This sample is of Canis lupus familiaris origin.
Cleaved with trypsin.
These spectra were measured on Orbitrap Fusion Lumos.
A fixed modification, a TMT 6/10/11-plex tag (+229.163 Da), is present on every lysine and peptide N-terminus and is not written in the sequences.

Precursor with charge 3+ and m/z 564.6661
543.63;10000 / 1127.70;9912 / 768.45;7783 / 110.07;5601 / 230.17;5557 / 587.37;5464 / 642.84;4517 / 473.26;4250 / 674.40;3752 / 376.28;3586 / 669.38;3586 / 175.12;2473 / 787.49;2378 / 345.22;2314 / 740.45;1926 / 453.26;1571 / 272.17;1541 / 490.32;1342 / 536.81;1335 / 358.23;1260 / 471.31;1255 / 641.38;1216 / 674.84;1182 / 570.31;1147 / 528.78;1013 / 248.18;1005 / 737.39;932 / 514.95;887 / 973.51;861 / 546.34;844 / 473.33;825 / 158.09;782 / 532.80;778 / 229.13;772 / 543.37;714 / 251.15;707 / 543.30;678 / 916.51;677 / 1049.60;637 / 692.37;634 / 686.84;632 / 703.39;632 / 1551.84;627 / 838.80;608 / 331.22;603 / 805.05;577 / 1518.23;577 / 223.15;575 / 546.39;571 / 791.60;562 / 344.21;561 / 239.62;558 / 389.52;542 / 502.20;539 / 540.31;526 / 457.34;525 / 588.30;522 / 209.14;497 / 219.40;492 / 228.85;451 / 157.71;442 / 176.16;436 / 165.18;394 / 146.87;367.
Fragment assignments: y1 +K (376.28) | y2 +N (490.32) | y3 +P (587.37) | y4 +S (674.40) | y5 +L (787.49) | b1 +Q (358.23) | b2 +D (473.26) | b3 +P (570.31) | b4 +V (669.38) | b5 +V (768.45) | b6^2 +H (453.26) | a4 (641.38) | a5 (740.45) | int. PVVHL (546.34) | imm. H (110.07) | intact tag (230.17)
Peptide candidates:
  QDPVVHLSPNK [99%]
Modified residues: only the fixed ones | Source protein: Signal induced proliferation associated 1 like 1 (SIPA1L1, A0A8I3N1R9) | Taxon: Canis lupus | Observed mass: 1690.976 Da | Order taken from the database: none